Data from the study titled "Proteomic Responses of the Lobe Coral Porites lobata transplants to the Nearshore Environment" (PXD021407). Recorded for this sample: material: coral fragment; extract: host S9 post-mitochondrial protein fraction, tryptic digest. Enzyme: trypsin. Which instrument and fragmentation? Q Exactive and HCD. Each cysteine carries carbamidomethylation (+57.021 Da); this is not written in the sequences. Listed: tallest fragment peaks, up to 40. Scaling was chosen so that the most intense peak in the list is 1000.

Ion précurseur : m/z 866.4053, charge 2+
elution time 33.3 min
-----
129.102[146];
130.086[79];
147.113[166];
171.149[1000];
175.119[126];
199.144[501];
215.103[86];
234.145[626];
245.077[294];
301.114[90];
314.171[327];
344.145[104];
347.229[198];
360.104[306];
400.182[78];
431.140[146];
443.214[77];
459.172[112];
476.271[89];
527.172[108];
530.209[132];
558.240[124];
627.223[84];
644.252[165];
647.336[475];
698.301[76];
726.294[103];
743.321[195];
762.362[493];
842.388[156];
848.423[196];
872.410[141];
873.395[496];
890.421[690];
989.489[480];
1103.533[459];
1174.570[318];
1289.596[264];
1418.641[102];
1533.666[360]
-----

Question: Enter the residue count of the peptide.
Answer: Peptide length = 16 residues.

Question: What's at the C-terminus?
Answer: That is lysine (K).

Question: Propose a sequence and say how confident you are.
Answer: VVDEDANVQDGNEISK
Certainty: 99%

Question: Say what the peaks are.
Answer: 129.102 y1-18; 130.086 y1-17; 147.113 y1; 171.149 a2; 199.144 b2; 215.103 VD internal; 234.145 y2; 245.077 DE internal; 301.114 DAN internal; 314.171 b3; 344.145 VDE internal; 347.229 y3; 360.104 DED internal; 400.182 DANV internal; 431.140 DEDA internal; 443.214 b4; 459.172 VDED internal; 476.271 y4; 558.240 b5; 647.336 y6; 726.294 b7-17; 743.321 b7; 762.362 y7; 842.388 b8; 872.410 y8-18; 873.395 y8-17; 890.421 y8; 989.489 y9; 1103.533 y10; 1174.570 y11; 1289.596 y12; 1418.641 y13; 1533.666 y14

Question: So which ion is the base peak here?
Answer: You are looking at a2 at m/z 171.149, which corresponds to the first 2 residues (VV), charge 1+, minus CO.

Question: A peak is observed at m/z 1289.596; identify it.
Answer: m/z 1289.596 = y12; the last 12 residues (DANVQDGNEISK), charge 1+.

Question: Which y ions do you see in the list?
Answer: y1, y2, y3, y4, y6, y7, y8, y9, y10, y11, y12, y13 and y14.